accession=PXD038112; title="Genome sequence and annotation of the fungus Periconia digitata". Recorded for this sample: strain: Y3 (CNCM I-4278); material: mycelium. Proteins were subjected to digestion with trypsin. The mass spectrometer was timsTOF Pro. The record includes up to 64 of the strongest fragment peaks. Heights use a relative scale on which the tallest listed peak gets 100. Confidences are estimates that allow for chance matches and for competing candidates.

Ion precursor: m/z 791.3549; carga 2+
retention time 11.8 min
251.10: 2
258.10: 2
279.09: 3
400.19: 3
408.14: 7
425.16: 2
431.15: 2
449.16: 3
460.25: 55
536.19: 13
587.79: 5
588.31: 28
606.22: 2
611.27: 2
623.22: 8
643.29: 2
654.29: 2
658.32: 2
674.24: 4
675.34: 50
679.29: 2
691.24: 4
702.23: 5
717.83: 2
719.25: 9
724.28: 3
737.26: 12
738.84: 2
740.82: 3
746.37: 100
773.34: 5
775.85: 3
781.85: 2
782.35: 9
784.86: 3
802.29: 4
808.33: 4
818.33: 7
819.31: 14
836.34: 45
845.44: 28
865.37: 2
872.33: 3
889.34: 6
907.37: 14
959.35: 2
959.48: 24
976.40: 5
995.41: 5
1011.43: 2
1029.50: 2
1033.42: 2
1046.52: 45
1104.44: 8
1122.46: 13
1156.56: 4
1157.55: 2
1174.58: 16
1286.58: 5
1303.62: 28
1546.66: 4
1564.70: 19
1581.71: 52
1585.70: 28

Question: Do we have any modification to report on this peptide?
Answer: No, there is none to report.

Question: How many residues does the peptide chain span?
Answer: 14 amino acid residues.

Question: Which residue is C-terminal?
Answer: Arginine, R.

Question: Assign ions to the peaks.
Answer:
  460.25 y4
  588.31 y5 +Q
  675.34 y6 +S
  746.37 y7 +A
  845.44 y8 +V
  959.48 y9 +N
  1046.52 y10 +S
  1174.58 y11 +Q
  587.79 y11++
  1303.62 y12 +E
  408.14 b3 +DYE
  536.19 b4 +Q
  623.22 b5 +S
  737.26 b6 +N
  836.34 b7 +V
  907.37 b8 +A
  1122.46 b10 +SQ
  658.32 y6-NH3
  1029.50 y10-NH3
  1156.56 y11-H2O
  1157.55 y11-NH3
  1286.58 y12-NH3
  643.29 y12-H2O++
  719.25 b6-H2O
  818.33 b7-H2O
  819.31 b7-NH3
  889.34 b8-H2O
  976.40 b9-H2O
  1104.44 b10-H2O
  251.10 a2
  782.35 p-H2O++
  1581.71 p

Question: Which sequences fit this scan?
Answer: DYEQSNVASQPTSR - confident